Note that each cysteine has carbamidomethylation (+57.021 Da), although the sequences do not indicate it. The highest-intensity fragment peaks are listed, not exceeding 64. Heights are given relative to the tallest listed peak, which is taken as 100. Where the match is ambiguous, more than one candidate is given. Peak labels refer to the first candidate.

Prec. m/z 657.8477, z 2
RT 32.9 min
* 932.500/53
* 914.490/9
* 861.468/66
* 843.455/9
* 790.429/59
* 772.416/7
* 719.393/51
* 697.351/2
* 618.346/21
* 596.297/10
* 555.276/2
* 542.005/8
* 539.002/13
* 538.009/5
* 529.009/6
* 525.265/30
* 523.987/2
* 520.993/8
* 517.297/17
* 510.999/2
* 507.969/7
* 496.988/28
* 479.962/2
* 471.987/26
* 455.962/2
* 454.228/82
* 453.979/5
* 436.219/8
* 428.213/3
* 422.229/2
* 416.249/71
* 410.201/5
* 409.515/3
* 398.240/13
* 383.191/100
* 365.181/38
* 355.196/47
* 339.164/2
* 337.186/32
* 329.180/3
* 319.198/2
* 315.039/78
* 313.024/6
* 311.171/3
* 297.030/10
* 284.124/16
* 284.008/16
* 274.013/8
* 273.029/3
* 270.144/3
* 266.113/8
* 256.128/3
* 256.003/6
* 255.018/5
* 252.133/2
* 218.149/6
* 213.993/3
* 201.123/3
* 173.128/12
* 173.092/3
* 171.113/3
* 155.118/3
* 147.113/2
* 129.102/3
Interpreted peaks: 147.113 y1; 218.149 y2; 319.198 y3; 416.249 y4; 517.297 y5; 618.346 y6; 719.393 y7; 790.429 y8; 861.468 y9; 932.500 y10; 284.124 b3; 383.191 b4; 454.228 b5; 525.265 b6; 596.297 b7; 697.351 b8; 129.102 y1-H2O; 201.123 y2-NH3; 398.240 y4-H2O; 772.416 y8-H2O; 843.455 y9-H2O; 422.229 y9-H2O++; 914.490 y10-H2O; 266.113 b3-H2O; 365.181 b4-H2O; 436.219 b5-H2O; 256.128 a3; 355.196 a4; 171.113 int VA; 173.092 int AT; 252.133 int PTA-H2O; 270.144 int PTA
ID: (-17.03)-QATVAAATTTPTAK
Confidence: 99%
Modified residues: cyclisation to pyroglutamate on the N-terminus | Error: -1.4 ppm | Matched intensity: 70% | Bonds covered: 11 of 13 | Protein's organism: Homo sapiens | Measured neutral mass: 1313.681 Da

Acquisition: Derived from Homo sapiens. How were the ions fragmented? By HCD.